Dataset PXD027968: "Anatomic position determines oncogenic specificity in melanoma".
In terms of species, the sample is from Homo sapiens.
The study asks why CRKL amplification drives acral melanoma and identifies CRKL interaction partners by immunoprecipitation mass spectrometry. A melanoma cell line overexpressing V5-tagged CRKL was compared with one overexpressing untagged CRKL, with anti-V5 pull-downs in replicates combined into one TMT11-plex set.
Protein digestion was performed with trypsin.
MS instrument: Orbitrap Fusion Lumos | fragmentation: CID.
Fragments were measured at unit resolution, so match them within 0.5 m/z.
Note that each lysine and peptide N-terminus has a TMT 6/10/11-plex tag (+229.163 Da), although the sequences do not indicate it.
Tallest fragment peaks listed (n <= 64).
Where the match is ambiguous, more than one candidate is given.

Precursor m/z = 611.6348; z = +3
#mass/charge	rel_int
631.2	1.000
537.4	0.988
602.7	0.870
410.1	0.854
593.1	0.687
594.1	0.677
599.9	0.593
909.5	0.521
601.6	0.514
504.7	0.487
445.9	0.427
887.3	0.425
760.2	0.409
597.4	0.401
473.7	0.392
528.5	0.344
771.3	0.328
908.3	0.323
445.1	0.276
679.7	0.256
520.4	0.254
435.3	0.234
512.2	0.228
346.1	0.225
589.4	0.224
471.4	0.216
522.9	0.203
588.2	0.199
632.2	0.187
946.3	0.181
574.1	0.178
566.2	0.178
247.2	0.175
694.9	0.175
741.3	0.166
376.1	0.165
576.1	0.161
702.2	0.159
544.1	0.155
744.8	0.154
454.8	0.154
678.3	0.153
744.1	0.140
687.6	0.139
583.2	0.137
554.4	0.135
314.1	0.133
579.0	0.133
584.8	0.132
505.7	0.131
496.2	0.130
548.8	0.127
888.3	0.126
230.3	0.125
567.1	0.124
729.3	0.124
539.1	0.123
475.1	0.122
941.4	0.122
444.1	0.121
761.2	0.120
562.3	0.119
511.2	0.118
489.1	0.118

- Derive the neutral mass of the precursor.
  Taking the proton mass 1.00728 off the m/z and then multiplying by 3 gives 1831.883 Da.

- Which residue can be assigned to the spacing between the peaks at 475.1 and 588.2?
  The difference is 113.1, which corresponds to leucine or isoleucine (L/I), residue mass 113.1.

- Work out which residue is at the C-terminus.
  Arginine, written R.

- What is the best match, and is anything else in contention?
  MNINGQWEGEVNGR
Posterior probability: 99%

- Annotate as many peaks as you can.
  631.2 (y6), 537.4 (b7++ or y9++), 601.6 (b8++), 887.3 (b6), 760.2 (y7), 473.7 (y8++), 445.1 (y4), 679.7 (y12++), 346.1 (y3), 588.2 (b3), 632.2 (y6 iso1), 946.3 (y8), 574.1 (y5), 566.2 (y10++), 694.9 (b10++), 702.2 (b4), 888.3 (b6 iso1), 475.1 (b2), 761.2 (y7 iso1)

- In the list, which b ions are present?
  b2, b3, b4, b6, b8 and b10.

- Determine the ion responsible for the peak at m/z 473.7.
  m/z 473.7 represents y8++, namely the last 8 residues (WEGEVNGR), charge 2+.